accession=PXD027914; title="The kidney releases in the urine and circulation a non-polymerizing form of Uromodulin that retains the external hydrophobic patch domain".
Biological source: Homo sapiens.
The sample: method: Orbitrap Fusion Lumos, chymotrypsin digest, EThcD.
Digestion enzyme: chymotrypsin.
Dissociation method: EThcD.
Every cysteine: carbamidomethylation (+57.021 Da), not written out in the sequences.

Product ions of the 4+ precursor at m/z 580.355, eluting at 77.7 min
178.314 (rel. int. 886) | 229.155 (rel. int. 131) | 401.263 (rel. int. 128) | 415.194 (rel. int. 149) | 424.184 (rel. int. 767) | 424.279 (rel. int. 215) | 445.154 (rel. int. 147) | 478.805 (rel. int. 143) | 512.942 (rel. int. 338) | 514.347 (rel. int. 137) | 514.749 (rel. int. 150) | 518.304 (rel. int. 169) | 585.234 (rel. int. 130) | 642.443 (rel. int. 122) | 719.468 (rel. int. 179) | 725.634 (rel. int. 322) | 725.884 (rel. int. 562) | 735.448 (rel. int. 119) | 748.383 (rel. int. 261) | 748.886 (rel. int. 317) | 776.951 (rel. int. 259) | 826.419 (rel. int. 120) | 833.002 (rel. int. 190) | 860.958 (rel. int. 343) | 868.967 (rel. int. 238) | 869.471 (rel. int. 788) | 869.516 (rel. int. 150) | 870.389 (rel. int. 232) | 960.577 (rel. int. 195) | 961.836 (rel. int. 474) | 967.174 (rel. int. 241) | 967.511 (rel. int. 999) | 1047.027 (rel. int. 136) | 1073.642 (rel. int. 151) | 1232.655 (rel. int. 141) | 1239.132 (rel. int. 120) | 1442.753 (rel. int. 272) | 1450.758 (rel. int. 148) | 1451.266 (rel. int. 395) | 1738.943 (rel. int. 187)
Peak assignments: y2 = 229.155, c3 = 401.263, c8++ = 478.805, c4 = 514.347, c5 = 642.443, c13++ = 719.468, c21+++ = 735.448, z21++ = 1073.642
Putative peptide: RNILKEKGIVVGIKLDQGGAPL (probable)
Mods: none; Elemental formula: C104H184N30O29; Monoisotopic mass: 2317.3846 Da; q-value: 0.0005; From protein: Fructose-bisphosphate aldolase B (ALDOB, P05062); Location: 95-116; Taxon: Homo sapiens; Precursor neutral mass: 2317.391 Da